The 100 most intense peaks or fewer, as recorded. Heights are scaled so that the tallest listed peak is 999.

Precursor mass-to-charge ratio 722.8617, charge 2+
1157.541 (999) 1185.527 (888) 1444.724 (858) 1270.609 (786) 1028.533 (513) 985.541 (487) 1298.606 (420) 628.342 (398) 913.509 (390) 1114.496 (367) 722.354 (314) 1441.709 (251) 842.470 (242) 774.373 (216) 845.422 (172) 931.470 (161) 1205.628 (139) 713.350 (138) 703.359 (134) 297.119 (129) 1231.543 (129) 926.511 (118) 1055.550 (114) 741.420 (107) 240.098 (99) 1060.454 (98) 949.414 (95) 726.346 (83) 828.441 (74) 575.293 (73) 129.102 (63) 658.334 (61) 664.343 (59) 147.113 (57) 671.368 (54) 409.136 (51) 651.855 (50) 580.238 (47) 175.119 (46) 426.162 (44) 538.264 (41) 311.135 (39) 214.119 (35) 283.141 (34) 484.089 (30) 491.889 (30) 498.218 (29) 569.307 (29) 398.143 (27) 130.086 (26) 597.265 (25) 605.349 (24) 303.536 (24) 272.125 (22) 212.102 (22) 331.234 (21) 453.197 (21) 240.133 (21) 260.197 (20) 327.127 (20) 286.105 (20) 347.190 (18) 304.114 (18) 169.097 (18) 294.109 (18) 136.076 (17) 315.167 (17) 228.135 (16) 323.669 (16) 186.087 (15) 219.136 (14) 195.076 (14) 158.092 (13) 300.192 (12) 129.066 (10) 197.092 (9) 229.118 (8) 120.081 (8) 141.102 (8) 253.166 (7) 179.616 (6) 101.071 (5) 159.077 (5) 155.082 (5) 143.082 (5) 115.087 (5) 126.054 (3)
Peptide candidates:
#1 (fo)-GGPGYSARPENALK, probability 75%
#2 another sequence or form, probability 25%
Precursor neutral mass: 1443.709 Da
Marked peaks:
m/z 147.113: y1 +K
m/z 260.197: y2 +L
m/z 331.234: y3 +A
m/z 671.368: y6 +PEN
m/z 985.541: y9 +SAR
m/z 1205.628: y11 +GY
m/z 240.098: b3 +(fo)-GGP
m/z 297.119: b4 +G
m/z 1114.496: b11
m/z 1185.527: b12 +A
m/z 1298.606: b13 +L
m/z 129.102: y1-18
m/z 130.086: y1-17
m/z 212.102: a3
m/z 1270.609: a13
m/z 1444.724: parent
m/z 136.076: immonium Y

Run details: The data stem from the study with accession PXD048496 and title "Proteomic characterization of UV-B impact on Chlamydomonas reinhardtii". Species sampled: Chlamydomonas reinhardtii. Sample details: material: cells, membrane-enriched pellet; treatment: control (UV-B blocked); time: 16 h; medium: High Salt Medium. The peptides result from digestion with trypsin. The mass spectrometer used for acquisition was Q Exactive HF.